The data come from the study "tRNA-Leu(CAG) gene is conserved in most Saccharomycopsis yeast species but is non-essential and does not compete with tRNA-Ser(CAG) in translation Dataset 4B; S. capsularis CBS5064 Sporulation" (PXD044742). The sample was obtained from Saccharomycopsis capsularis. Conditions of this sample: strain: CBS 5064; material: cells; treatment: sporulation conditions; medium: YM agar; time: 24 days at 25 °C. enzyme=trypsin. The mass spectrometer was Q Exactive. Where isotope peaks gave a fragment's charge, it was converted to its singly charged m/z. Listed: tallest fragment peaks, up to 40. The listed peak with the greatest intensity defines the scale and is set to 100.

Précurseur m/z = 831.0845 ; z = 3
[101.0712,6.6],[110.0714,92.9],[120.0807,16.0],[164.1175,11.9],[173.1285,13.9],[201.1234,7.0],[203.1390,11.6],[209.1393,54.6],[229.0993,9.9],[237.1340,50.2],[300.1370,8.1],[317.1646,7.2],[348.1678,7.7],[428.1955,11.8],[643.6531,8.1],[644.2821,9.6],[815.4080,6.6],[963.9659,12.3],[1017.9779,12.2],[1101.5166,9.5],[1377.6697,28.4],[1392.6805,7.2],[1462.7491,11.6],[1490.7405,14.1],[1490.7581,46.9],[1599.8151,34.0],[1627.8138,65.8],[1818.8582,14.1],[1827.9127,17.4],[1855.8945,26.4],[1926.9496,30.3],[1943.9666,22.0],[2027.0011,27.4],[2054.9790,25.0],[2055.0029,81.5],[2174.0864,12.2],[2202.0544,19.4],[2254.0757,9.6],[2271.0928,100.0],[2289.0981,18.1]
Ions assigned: imm Q = 101.0712, imm H = 110.0714, imm F = 120.0807, int. SI-CO = 173.1285, int. SI = 201.1234, y2 = 203.1390, a2 = 209.1393, int. PM = 229.0993, b2 = 237.1340, int. PMA = 300.1370, b3-H2O = 348.1678, int. PMAQ = 428.1955, b17++ = 963.9659, b12 = 1377.6697, b13 = 1490.7581, a14 = 1599.8151, b14 = 1627.8138, a16 = 1827.9127, b16 = 1855.8945, b17 = 1926.9496, a18 = 2027.0011, b18 = 2055.0029, a19 = 2174.0864, b19 = 2202.0544, b20-H2O = 2271.0928, b20 = 2289.0981
Suggested sequence: HVEELIDRSPSNLHPMAQFSIA
Reliability: 90%
Competing matches: -
Mass error: -0.3 ppm | Explained intensity: 83% | Bond coverage: 9 of 21 | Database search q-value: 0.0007 | Observed mass: 2490.232 Da | Specificity: one end was not made by the enzyme